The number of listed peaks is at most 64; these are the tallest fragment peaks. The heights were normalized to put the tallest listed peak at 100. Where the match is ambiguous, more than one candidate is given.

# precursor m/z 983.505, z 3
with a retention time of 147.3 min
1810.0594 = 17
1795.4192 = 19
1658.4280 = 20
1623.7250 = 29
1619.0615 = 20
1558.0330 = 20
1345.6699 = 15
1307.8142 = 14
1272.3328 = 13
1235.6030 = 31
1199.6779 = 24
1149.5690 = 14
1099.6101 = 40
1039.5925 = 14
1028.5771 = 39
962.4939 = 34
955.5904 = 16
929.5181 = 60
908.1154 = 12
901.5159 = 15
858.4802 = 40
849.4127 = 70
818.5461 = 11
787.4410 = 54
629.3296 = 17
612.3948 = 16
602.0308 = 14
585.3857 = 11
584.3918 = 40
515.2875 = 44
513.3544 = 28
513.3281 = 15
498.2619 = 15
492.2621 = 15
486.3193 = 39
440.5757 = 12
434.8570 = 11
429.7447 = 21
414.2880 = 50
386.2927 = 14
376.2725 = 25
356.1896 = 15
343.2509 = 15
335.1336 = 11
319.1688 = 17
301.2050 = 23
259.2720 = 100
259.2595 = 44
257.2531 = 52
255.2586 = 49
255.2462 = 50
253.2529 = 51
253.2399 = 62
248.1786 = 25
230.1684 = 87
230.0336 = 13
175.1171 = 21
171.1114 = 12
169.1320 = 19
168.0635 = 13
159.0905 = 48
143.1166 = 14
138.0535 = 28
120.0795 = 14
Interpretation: K(+229.16)QVSDAAVAVQGSGWSWLGYNPVSGR (very strong, 99%)
Bonds covered: 14 of 25 | Order not shown by the fragments: K1-Q2, S4-D5, V10-W15, S16-W17, G19-Y20, P22-V23, S24-G25
Fragment annotation:
159.0905	imm. W
175.1171	y(1)
230.1684	intact tag
319.1688	y(3)
335.1336	internal-GYN
356.1896	internal-AVQG
429.7447	b(6)²⁺
486.3193	b(2)
498.2619	y(5)-NH3
515.2875	y(5)
585.3857	b(3)
629.3296	y(6)
787.4410	b(5)
849.4127	y(8)
858.4802	b(6)
901.5159	a(7)
929.5181	b(7)
962.4939	y(9)
1028.5771	b(8)
1099.6101	b(9)
1235.6030	y(11)

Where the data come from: The specimen is from Mytilus galloprovincialis. Sample conditions: material: oocytes; multiplexed conditions: seawater control, DMSO 1.5 M, ethylene glycol 1.5 M, each cryoprotectant with flash freezing or monitored slow freezing; fraction: 7. Proteins were digested with trypsin. MS/MS acquired on LTQ Orbitrap Elite.